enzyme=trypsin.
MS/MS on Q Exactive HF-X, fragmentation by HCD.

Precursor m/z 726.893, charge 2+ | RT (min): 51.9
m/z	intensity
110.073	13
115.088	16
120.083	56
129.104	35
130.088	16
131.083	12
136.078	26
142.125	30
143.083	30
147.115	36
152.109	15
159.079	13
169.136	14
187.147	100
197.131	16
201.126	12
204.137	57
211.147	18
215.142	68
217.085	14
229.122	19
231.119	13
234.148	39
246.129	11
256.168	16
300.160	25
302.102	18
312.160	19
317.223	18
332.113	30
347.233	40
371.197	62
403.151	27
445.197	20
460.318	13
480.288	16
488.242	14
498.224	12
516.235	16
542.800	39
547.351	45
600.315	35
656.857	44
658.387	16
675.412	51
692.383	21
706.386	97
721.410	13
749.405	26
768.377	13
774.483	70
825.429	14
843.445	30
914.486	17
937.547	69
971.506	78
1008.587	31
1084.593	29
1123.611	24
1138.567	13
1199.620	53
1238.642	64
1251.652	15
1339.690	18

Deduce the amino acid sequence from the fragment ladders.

A neutral mass of 1451.771 Da follows from the precursor at m/z 726.893 with charge 2+.

Stepping through the y ions from the C-terminus, beginning from water plus a proton (19.018):
y1 147.115: +128.097 = K
y2 234.148: +87.033 = S
y3 347.233: +113.085 = L/I
y4 460.318: +113.085 = L/I
y5 547.351: +87.033 = S
y6 675.412: +128.061 = Q
y7 774.483: +99.071 = V
y8 937.547: +163.064 = Y
y9 1008.587: +71.040 = A
y10 1123.611: +115.024 = D
y11 1238.642: +115.031 = D
y12 1339.690: +101.048 = T
MH+ minus the last y ion: 113.09 = L/I

From the N-terminus, the b series, with one proton (1.007) as its origin:
b2 215.142: +214.135 = a gap that fits L/I + T (order open)
b4 445.197: +230.055 = a mass that would fit D + D
b5 516.235: +71.038 = A

Spectrum assigned to LTDDAYVQSILSK (calc. 1451.751 Da). The ladders do not distinguish L from I.

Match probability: 99%
Fragment ions:
m/z 129.104: y1-H2O
m/z 130.088: y1-NH3
m/z 136.078: Imm-Y
m/z 147.115: y1
m/z 187.147: a2
m/z 197.131: b2-H2O
m/z 201.126: SI internal
m/z 215.142: b2
m/z 217.085: TD internal
m/z 234.148: y2
m/z 302.102: DDA internal
m/z 312.160: b3-H2O
m/z 332.113: TDD internal
m/z 347.233: y3
m/z 403.151: TDDA internal
m/z 445.197: b4
m/z 460.318: y4
m/z 488.242: a5
m/z 498.224: b5-H2O
m/z 516.235: b5
m/z 547.351: y5
m/z 658.387: y6-NH3
m/z 675.412: y6
m/z 774.483: y7
m/z 937.547: y8
m/z 1008.587: y9
m/z 1123.611: y10
m/z 1238.642: y11
m/z 1339.690: y12